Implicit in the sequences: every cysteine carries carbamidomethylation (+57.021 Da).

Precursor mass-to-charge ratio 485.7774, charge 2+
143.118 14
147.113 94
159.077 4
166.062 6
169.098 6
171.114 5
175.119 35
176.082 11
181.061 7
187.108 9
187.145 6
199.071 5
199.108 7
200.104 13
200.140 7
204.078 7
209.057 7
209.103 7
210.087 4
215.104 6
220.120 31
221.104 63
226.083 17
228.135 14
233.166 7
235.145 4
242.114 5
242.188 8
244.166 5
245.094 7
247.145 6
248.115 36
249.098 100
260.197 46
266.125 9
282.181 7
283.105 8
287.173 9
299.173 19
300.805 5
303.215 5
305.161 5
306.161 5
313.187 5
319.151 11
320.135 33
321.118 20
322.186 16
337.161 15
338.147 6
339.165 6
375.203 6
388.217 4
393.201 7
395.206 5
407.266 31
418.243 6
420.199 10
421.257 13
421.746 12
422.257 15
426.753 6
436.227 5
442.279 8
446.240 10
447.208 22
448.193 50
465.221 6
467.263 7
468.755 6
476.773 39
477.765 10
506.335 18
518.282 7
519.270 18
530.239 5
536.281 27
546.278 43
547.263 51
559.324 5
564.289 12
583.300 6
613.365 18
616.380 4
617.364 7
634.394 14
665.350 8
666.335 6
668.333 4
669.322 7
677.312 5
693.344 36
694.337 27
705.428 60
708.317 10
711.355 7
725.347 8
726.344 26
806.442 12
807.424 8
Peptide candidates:
1) QHAQVFLK 0.99
Calculated mass: 969.5396 Da
Precursor mass error: +0.7 ppm
Share of listed intensity explained: 59%
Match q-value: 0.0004
From protein: Cystathionine gamma-lyase (Cth, P18757)
Location: 322-329
Cleavage: one end was not made by the enzyme
Residues whose order the peaks leave open: none
Fragment ions: {"249.098": "b2-NH3", "147.113": "y1", "705.428": "y6", "547.263": "b5-NH3", "448.193": "b4-NH3", "260.197": "y2", "546.278": "b5-H2O", "476.773": "precursor-H2O 2+", "693.344": "b6-H2O", "248.115": "b2-H2O", "320.135": "b3-NH3", "407.266": "y3", "694.337": "b6-NH3", "447.208": "b4-H2O", "299.173": "internal-AQV", "506.335": "y4", "337.161": "b3", "634.394": "y5", "228.135": "internal-QV", "200.104": "internal-AQ", "564.289": "b5", "806.442": "b7-H2O", "421.746": "y7 2+", "319.151": "b3-H2O", "446.240": "internal-AQVF", "266.125": "b2", "242.188": "y2-H2O", "807.424": "b7-NH3", "711.355": "b6", "617.364": "y5-NH3", "200.140": "internal-QV-CO", "209.103": "internal-HA", "375.203": "internal-QVF", "465.221": "b4", "247.145": "internal-VF", "436.227": "internal-HAQV"}

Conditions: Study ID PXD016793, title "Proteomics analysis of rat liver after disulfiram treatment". Sample organism: Rattus norvegicus. The sample: strain: Sprague-Dawley; material: liver; treatment: none (standard diet alone); dose: 0 mg/kg body weight; medium: standard diet; time: 12 weeks. Protease for the digest: trypsin. Instrument used: Q Exactive. Fragmentation used: HCD.